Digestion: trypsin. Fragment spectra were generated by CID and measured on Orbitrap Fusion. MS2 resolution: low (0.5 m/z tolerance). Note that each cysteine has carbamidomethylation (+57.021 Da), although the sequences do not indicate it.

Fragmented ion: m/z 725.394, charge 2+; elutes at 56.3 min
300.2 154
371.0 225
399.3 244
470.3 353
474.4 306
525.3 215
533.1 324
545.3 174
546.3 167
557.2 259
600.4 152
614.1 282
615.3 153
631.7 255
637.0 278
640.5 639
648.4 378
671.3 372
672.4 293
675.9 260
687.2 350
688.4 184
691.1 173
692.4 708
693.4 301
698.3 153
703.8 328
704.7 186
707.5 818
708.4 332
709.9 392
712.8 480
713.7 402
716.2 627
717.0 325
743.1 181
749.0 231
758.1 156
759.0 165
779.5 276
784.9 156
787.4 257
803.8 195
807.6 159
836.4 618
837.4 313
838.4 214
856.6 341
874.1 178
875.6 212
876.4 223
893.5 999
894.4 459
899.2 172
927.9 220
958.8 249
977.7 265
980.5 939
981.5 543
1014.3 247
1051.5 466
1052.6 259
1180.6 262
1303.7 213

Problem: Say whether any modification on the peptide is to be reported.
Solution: No modifications to list.

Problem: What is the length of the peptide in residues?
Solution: Length: 15 residues.

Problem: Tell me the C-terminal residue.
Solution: Lysine, K.

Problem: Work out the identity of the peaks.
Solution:
y4	474.4
y5 +A	545.3
y6 +F	692.4
y7 +S	779.5
y8 +G	836.4
y9 +G	893.5
y10 +S	980.5
y11 +A	1051.5
y12 +E	1180.6
y13 2+ +V	640.5
b4	399.3
b5 +A	470.3
b6 +S	557.2
b8 +GG	671.3
b14	1303.7
y9-NH3	876.4
p-H2O 2+	716.2
y6 13C	693.4
y8 13C	837.4
y9 13C	894.4
y10 13C	981.5
y11 13C	1052.6

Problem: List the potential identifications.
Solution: AVVEASGGSFADIVK
Certainty: very high, 99%

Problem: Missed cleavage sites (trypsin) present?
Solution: Missed sites: 0.